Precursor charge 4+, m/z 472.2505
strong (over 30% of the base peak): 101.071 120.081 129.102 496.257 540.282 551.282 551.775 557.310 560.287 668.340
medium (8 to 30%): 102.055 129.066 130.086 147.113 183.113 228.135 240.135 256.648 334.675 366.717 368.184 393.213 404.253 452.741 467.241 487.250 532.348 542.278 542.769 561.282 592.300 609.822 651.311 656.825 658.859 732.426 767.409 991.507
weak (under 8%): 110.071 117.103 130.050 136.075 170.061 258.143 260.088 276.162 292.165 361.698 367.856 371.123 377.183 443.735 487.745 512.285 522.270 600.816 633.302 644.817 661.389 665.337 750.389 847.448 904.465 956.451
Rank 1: KYTFQVQSGDAEKKEK
Match confidence: 99%
Modified residues: none
Elemental formula: C83H132N22O28
Calculated mass: 1884.9581 Da
Precursor mass error: +7.8 ppm
Matched intensity: 75%
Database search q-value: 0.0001
Order taken from the database: K1-Y2, K14-E15
Identified fragments: 101.071 = immonium Q | 102.055 = immonium E | 120.081 = immonium F | 129.102 = y1-H2O | 130.086 = y1-NH3 | 136.075 = immonium Y | 147.113 = y1 | 228.135 = int QV | 258.143 = y2-H2O | 260.088 = int SGD | 292.165 = b2 | 334.675 = b5++ | 366.717 = y6++ | 377.183 = int TFQ | 393.213 = b3 | 404.253 = y3 | 443.735 = y8-H2O++ | 452.741 = y8++ | 487.250 = y9-H2O++ | 487.745 = y9-NH3++ | 496.257 = y9++ | 512.285 = a4 | 522.270 = b4-H2O | 532.348 = y4 | 540.282 = b4 | 551.282 = y10-H2O++ | 551.775 = y10-NH3++ | 560.287 = y10++ | 600.816 = y11-H2O++ | 609.822 = y11++ | 651.311 = b5-NH3 | 661.389 = y5 | 665.337 = y12-NH3++ | 668.340 = b5 | 732.426 = y6 | 750.389 = b6-NH3 | 767.409 = b6 | 847.448 = y7 | 991.507 = y9

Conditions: Sample conditions: material: tempeh; extract: SDS lysate, S-Trap tryptic peptides. The sample was digested using trypsin. Fragmentation by HCD; spectra measured on Orbitrap Exploris 480.